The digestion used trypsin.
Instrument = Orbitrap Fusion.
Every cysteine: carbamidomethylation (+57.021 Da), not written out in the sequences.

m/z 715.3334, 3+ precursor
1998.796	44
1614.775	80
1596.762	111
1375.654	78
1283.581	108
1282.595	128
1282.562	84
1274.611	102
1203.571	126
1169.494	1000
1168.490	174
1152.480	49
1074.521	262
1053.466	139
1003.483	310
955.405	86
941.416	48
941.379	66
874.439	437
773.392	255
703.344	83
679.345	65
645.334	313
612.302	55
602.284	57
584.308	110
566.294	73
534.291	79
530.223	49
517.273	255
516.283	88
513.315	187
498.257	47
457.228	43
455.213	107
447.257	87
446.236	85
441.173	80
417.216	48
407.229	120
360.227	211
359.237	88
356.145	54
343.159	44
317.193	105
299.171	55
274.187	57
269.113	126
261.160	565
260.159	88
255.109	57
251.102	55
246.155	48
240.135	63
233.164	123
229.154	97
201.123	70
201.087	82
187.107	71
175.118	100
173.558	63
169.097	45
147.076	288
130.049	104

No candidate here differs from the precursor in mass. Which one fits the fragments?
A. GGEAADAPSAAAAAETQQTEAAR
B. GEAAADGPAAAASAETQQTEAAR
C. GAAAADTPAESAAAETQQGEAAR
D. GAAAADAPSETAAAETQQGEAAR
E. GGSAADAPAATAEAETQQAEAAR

Pick E, GGSAADAPAATAEAETQQAEAAR. Matched b and y ions per candidate: 4 for A, 4 for B, 4 for C, 4 for D and 16 for E.

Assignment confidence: 99%
Explained peaks: 175.118 (y1), 240.135 (internal-APA), 246.155 (y2), 255.109 (b4-H2O), 317.193 (y3), 343.159 (internal-AEAA), 441.173 (b6-H2O), 446.236 (y4), 517.273 (y5), 530.223 (b7), 602.284 (y11++), 645.334 (y6), 773.392 (y7), 874.439 (y8), 1003.483 (y9), 1074.521 (y10), 1203.571 (y11), 1274.611 (y12), 1375.654 (y13), 1596.762 (y16-H2O), 1614.775 (y16)